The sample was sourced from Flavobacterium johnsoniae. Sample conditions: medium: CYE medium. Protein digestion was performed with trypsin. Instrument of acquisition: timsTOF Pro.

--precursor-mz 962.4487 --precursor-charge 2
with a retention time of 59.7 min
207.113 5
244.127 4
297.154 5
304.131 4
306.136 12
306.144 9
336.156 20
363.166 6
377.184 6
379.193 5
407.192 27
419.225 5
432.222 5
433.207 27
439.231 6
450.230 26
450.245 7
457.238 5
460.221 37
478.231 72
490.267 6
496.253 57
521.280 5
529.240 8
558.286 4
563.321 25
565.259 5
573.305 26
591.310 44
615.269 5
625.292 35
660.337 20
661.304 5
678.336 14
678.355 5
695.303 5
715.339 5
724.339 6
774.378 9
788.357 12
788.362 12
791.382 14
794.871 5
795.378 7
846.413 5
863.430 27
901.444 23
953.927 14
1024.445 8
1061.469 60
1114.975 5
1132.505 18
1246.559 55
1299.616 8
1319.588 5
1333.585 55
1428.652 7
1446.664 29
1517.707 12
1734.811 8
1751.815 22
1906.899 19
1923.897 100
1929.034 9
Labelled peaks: y3 (439.231); y4 (496.253); y5 (625.292); y6 (788.357); y7 (901.444); y8 (1061.469); y9 (1132.505); y10 (1246.559); y11 (1333.585); y12 (1446.664); y13 (1517.707); y14²⁺ (794.871); y15 (1751.815); b3 (336.156); b4 (407.192); b5 (478.231); b6 (591.310); b7 (678.355); b9 (863.430); b12 (1299.616); b13 (1428.652); y10-NH3²⁺ (615.269); y15-NH3 (1734.811); b5-H2O (460.221); b6-H2O (573.305); b7-H2O (660.337); b8-H2O (774.378); b9-NH3 (846.413); a6 (563.321); precursor-NH3²⁺ (953.927); precursor (1923.897); internal AYA (306.144); internal AYAA (377.184); y14²⁺ isotope (795.378)
Top candidate: TAYAALSNAC(+57.02)LYEGTYR (prob. 99%)
Backbone bonds with an ion: 13 of 16
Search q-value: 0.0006
Cleavage: one end was not made by the enzyme
Residues whose order the peaks leave open: T1-A2, T15-R17